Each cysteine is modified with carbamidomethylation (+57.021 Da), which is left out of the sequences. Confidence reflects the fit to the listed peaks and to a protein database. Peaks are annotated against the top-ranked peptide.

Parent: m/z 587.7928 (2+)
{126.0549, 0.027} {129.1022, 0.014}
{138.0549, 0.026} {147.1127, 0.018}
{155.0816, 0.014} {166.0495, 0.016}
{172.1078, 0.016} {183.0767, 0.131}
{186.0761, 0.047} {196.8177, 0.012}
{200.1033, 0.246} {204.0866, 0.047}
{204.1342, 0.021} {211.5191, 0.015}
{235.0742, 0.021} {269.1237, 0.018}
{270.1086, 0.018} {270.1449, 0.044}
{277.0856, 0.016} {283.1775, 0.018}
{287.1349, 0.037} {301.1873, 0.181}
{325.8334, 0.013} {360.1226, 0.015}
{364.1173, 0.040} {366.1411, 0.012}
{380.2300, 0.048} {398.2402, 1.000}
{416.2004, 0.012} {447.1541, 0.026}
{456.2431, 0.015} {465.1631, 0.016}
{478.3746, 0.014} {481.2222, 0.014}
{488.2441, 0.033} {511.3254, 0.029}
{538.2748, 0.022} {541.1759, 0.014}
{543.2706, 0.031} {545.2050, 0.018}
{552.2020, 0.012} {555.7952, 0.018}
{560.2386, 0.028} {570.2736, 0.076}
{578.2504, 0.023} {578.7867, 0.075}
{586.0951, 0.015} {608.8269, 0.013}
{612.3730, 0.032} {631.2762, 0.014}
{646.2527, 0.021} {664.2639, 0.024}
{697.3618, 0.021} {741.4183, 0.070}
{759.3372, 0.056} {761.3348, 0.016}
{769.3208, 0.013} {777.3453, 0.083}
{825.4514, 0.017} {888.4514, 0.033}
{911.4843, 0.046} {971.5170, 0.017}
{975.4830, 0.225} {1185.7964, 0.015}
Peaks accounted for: 398.2402 y4 | 200.1033 b2 | 975.4830 y9 | 301.1873 y3 | 183.0767 b2-NH3 | 777.3453 b7 | 578.7867 precursor-H2O 2+ | 741.4183 y7 | 759.3372 b7-H2O | 380.2300 y4-H2O | 911.4843 y9-CH4SO | 364.1173 int SM[Oxidation]E | 287.1349 b3 | 488.2441 y9 2+ | 888.4514 y8 | 612.3730 y6 | 543.2706 y10-H2O 2+ | 511.3254 y5 | 664.2639 b6 | 646.2527 b6-H2O | 235.0742 int SM[Oxidation] | 204.1342 y2 | 555.7952 precursor-CH4SO 2+ | 283.1775 y3-H2O | 147.1127 y1 | 269.1237 b3-H2O | 270.1086 b3-NH3 | 545.2050 b5-H2O | 172.1078 a2 | 277.0856 int M[Oxidation]E | 465.1631 int SM[Oxidation]ET | 456.2431 y9-CH4SO 2+ | 129.1022 y1-H2O | 155.0816 int PG
Proposed peptides:
#1 AQSM[Oxidation]ETLPPGK	confident, 99%
Formula: C49H83N13O18S
Monoisotopic mass: 1173.5700 Da
Precursor error: +0.9 ppm
Share of listed intensity explained: 80%
From protein: Polypeptide N-acetylgalactosaminyltransferase 2 (GALNT2, Q10471)
Protein positions: 65-75
Protein's organism: Homo sapiens
Neutral mass: 1173.571 Da

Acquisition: Material from Homo sapiens was analysed. Recorded for this sample: run type: fraction series; strain: N/TERT-1 keratinocytes; material: cells; medium: Keratinocyte Serum-free Medium; extract: Jacalin LWAC O-GalNAc glycopeptide enrichment after neuraminidase; fraction: high pH fraction 3. Digestion of the proteins employed trypsin. Spectra were acquired on Orbitrap Fusion Lumos.